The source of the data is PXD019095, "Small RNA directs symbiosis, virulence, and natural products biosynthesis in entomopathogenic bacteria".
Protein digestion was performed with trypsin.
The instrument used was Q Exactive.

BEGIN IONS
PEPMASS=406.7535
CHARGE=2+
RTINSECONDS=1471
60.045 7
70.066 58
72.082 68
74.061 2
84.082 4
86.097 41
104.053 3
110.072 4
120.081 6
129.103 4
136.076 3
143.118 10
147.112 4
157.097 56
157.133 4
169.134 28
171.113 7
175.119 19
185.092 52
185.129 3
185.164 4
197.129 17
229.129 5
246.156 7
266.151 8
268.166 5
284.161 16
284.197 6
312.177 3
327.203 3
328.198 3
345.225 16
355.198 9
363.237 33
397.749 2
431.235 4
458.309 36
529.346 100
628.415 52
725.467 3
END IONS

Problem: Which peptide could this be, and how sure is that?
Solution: SPVALVAR (0.99)

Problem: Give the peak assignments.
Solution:
- a1, 60.045
- immonium P, 70.066
- immonium V, 72.082
- immonium L/I, 86.097
- VA-CO internal, 143.118
- a2, 157.097
- AL-CO internal, 157.133
- PV-CO internal, 169.134
- VA internal, 171.113
- y1, 175.119
- b2, 185.092
- AL internal, 185.129
- PV internal, 197.129
- y2-NH3, 229.129
- y2, 246.156
- b3-H2O, 266.151
- PVA internal, 268.166
- b3, 284.161
- VAL internal, 284.197
- a4, 327.203
- y3-NH3, 328.198
- y3, 345.225
- b4, 355.198
- y7^2+, 363.237
- parent-H2O^2+, 397.749
- y4, 458.309
- y5, 529.346
- y6, 628.415
- y7, 725.467

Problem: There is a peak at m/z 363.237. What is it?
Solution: That's y7^2+ at m/z 363.237, in other words the last 7 residues (PVALVAR), charge 2+.

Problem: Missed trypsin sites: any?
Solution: None present.

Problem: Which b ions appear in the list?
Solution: b2, b3 and b4.

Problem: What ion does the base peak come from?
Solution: The ion observed at m/z 529.346 is y5. It represents the last 5 residues (ALVAR), charge 1+.